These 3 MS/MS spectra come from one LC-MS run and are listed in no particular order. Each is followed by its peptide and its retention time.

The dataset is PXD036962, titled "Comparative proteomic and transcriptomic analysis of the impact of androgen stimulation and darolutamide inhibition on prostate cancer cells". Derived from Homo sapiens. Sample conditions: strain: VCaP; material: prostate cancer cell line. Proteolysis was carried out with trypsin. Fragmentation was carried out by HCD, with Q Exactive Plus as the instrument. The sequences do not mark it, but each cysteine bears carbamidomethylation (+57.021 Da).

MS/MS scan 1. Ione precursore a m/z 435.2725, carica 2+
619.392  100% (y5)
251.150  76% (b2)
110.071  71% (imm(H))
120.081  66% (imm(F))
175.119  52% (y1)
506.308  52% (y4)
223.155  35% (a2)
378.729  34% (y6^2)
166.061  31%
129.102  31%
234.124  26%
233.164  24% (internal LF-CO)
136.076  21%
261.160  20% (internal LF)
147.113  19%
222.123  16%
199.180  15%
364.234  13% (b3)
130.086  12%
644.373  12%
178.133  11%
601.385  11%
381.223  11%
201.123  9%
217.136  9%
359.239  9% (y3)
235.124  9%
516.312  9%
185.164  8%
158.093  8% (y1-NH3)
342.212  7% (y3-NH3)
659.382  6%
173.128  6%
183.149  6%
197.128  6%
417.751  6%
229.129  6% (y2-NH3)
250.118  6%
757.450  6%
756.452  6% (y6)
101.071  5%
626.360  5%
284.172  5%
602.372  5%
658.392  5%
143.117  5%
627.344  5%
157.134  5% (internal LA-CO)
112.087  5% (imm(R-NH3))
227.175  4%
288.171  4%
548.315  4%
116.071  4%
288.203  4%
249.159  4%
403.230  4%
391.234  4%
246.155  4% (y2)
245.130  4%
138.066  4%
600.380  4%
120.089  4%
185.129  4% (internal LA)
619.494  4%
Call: LHLFLAR
Certainty: very high, 99%
Alternatives: n/a
Eluted at 57.4 min

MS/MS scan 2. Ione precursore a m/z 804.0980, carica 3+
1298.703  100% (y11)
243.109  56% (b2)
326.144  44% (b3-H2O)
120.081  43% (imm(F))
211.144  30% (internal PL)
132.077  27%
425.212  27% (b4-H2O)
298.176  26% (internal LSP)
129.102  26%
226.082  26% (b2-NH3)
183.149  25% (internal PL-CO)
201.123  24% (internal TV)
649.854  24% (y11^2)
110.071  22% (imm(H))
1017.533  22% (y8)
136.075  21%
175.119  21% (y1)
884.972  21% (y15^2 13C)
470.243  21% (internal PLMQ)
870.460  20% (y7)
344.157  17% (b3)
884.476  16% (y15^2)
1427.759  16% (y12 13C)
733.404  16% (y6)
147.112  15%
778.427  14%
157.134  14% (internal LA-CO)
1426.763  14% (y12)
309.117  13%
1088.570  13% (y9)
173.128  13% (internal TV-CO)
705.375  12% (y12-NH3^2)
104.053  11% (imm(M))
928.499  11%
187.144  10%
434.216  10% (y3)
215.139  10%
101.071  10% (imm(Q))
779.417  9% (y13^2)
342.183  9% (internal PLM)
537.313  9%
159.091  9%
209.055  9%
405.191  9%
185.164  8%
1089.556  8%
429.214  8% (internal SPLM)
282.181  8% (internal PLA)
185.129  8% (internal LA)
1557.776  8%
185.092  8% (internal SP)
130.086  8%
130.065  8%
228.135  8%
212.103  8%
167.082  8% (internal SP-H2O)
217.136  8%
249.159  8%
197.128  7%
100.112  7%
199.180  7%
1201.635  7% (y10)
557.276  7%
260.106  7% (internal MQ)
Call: NQTVLSPLMQPLAFHSLVMQR
Certainty: very high, 99%
Alternatives: n/a
Eluted at 87.5 min

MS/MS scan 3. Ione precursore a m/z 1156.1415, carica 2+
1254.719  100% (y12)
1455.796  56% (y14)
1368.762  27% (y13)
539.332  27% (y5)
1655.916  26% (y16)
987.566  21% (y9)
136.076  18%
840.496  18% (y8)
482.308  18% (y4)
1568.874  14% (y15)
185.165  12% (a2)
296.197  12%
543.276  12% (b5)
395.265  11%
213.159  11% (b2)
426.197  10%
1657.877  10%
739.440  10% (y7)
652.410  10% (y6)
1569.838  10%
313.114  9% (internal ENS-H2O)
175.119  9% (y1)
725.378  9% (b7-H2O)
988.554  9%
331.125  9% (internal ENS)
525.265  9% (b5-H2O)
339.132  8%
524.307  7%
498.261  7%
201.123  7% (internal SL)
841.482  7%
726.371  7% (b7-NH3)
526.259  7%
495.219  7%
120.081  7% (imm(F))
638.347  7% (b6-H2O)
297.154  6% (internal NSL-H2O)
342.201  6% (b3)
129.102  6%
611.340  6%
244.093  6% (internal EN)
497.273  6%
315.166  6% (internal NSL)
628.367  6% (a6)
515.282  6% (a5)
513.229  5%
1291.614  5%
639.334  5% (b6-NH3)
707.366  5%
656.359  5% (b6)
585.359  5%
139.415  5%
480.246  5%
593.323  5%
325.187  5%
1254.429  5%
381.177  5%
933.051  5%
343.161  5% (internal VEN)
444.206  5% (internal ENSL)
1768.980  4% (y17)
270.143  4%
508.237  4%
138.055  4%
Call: LVENSLSISNPGLFTSLGPPLR
Certainty: very high, 99%
Alternatives: n/a
Eluted at 88.9 min